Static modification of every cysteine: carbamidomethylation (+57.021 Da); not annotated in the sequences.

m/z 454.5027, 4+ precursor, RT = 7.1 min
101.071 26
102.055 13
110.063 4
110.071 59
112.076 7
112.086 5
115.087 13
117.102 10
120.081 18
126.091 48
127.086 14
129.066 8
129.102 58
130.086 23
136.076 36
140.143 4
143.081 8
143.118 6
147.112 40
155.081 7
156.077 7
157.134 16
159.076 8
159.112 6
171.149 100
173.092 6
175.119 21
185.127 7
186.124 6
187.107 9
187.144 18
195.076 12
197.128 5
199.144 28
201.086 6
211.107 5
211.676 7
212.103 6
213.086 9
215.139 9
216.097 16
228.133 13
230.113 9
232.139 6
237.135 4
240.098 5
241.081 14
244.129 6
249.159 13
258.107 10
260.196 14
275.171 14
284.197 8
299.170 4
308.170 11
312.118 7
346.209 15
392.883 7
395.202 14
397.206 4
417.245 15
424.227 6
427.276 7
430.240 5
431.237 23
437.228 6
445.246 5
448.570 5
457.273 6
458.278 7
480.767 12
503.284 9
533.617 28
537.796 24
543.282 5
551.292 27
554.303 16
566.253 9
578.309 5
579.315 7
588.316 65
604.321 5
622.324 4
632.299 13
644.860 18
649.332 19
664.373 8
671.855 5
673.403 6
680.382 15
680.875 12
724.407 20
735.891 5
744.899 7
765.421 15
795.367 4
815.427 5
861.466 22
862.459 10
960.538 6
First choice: VVQEALTNVHK[Acetyl]HAAGAK (prob. 99%)
PTMs: acetylation on K11
Calculated monoisotopic mass: 1813.9799 Da
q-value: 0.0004
Precursor neutral mass: 1813.982 Da
Peak identities: 147.112 [y1], 275.171 [y3], 346.209 [y4], 417.245 [y5], 554.303 [y6], 724.407 [y7], 861.466 [y8], 431.237 [y8²⁺], 960.538 [y9], 480.767 [y9²⁺], 537.796 [y10²⁺], 588.316 [y11²⁺], 644.860 [y12²⁺], 430.240 [y12³⁺], 680.382 [y13²⁺], 744.899 [y14²⁺], 199.144 [b2], 129.102 [y1-H2O], 130.086 [y1-NH3], 579.315 [y11-H2O²⁺], 671.855 [y13-NH3²⁺], 735.891 [y14-H2O²⁺], 171.149 [a2], 101.071 [imm Q], 102.055 [imm E], 110.071 [imm H], 126.091 [imm K(ac)-NH3], 143.118 [imm K(ac)]

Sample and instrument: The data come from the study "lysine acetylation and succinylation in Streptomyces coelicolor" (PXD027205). The sample was obtained from Streptomyces coelicolor. Recorded for this sample: strain: M145; material: mycelium cells; medium: TSB with 50 mM glucose; time: log phase, 2 days. The proteins were cleaved with trypsin. Fragment spectra were generated by HCD and measured on Q Exactive HF-X.